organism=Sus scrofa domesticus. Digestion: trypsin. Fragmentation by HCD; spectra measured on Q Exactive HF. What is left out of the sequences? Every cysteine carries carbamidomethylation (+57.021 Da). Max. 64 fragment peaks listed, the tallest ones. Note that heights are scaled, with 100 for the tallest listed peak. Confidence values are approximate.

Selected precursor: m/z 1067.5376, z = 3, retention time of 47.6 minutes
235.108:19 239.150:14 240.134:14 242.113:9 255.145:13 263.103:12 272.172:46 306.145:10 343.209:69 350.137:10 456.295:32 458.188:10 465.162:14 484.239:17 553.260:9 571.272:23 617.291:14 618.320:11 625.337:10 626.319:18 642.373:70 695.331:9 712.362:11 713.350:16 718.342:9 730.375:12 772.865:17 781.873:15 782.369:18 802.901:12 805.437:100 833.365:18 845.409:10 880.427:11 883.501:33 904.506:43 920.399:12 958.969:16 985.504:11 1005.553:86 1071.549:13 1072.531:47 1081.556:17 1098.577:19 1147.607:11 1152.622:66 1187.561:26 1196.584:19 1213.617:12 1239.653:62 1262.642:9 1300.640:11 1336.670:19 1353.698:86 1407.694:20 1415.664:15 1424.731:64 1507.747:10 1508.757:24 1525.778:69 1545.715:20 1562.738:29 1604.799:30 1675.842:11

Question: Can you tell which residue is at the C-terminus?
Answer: Arginine (R)

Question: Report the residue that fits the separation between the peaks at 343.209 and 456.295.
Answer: Between the peaks lies a gap of 113.086, matching leucine or isoleucine (L/I), for which the residue mass is 113.084.

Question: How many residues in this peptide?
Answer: The peptide is 29 residues long.

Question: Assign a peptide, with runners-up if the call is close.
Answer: QKTGLDSPTGIDFSDITANSFTVYWIAPR - very high

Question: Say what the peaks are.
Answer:
y2	272.17
y3	343.21
y4	456.30
y5	642.37
y6	805.44
y7	904.51
y8	1005.55
y9	1152.62
y10	1239.65
y11	1353.70
y12	1424.73
y13	1525.78
b7	730.38
b10	985.50
b11	1098.58
b12	1213.62
b15	1562.74
b15 2+	781.87
y2-NH3	255.15
y11-NH3	1336.67
y13-NH3	1508.76
b2-H2O	239.15
b2-NH3	240.13
b6-H2O	625.34
b6-NH3	626.32
b7-H2O	712.36
b7-NH3	713.35
b11-NH3	1081.56
b12-NH3	1196.58
b15-NH3	1545.72
b15-H2O 2+	772.87
b17-NH3 2+	880.43
internal DF	263.10
internal DFS	350.14
internal DFSD	465.16
internal PTGID	484.24
b15 2+ isotope	782.37
Looks chimeric with: SFAIDDTGTFQVITVPSGTDYTPALEGLQR, charge 3, m/z 1067.20; its peaks: b2 235.11, b3 306.15, y8 883.50, y10 1147.61, y11 1262.64, y14 1507.75, y15 1604.80